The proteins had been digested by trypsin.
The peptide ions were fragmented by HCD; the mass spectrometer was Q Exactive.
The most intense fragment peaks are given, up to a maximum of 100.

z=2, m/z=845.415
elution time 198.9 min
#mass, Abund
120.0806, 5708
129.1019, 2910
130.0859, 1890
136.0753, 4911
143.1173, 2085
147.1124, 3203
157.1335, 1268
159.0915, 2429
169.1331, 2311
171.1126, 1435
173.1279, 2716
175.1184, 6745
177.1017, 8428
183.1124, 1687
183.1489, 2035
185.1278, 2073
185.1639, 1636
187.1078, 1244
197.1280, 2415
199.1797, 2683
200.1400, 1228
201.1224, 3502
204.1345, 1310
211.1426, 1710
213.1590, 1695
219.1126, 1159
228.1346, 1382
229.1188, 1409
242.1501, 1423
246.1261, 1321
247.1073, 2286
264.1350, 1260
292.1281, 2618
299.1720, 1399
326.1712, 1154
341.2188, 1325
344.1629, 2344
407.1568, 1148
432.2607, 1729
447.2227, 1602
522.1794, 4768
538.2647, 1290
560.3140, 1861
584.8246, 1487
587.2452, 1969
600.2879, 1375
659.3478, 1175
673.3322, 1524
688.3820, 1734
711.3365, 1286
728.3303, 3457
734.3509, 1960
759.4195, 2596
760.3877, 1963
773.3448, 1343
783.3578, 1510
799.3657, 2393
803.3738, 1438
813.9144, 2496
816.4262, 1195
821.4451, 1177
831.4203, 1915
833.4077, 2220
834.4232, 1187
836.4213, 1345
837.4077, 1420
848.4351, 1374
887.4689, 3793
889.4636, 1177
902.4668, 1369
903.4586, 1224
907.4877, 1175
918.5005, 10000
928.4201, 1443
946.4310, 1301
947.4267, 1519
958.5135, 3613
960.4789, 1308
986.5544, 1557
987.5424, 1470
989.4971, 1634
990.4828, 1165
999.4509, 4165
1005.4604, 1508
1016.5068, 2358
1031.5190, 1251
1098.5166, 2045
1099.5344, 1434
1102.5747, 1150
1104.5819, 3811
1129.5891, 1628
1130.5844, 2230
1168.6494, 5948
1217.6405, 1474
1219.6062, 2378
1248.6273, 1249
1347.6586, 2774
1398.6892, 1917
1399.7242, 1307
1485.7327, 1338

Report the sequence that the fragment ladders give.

The precursor ion at m/z 845.415 carries charge 2+, so its neutral mass is 1688.815 Da.

y series read C-terminus first; origin at water plus a proton (19.018):
y1 147.1124: +128.0946 = K
y3 432.2607: +285.1483 = maybe E + R, or V + W; order not shown
y4 560.3140: +128.0533 = Q
y5 688.3820: +128.0680 = Q
y6 759.4195: +71.0375 = A
y7 887.4689: +128.0494 = Q
y8 958.5135: +71.0446 = A
y10 1168.6494: +210.1359 = maybe L/I + P; order not shown
y12 1398.6892: +230.0398 = a mass that would fit D + D
y13 1485.7327: +87.0435 = S
How far from the last y ion to MH+? 204.09 = F with the terminal +57.02

The b-ion series, read from the N-terminus, with a start of 1.007 (one proton):
b2 292.1281: +291.1208 = maybe Q + Y; order not shown
b3 407.1568: +115.0287 = D
b4 522.1794: +115.0226 = D

Together the steps give [Carbamidomethyl]-FSDD<210.1359>AQAQQ<285.1483>K, with each open stretch written as its mass.

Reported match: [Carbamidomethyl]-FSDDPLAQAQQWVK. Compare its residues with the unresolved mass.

The gap of 210.1359 is PL, calculated 210.137.
The gap of 285.1483 is WV, calculated 285.148.
Whole peptide: calculated 1688.816 Da, measured 1688.815.

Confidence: 0.90
Identified fragments:
- 177.10: a1
- 1168.65: y10
- 120.08: immonium F
- 522.18: b4
- 887.47: y7
- 958.51: y8
- 147.11: y1
- 129.10: y1-H2O
- 292.13: b2
- 759.42: y6
- 159.09: immonium W
- 734.35: y13-H2O++
- 1398.69: y12
- 130.09: y1-NH3
- 560.31: y4
- 688.38: y5
- 432.26: y3
- 584.82: y10++
- 836.42: p-H2O++
- 1485.73: y13
- 264.14: a2
- 326.17: internal DPL
- 407.16: b3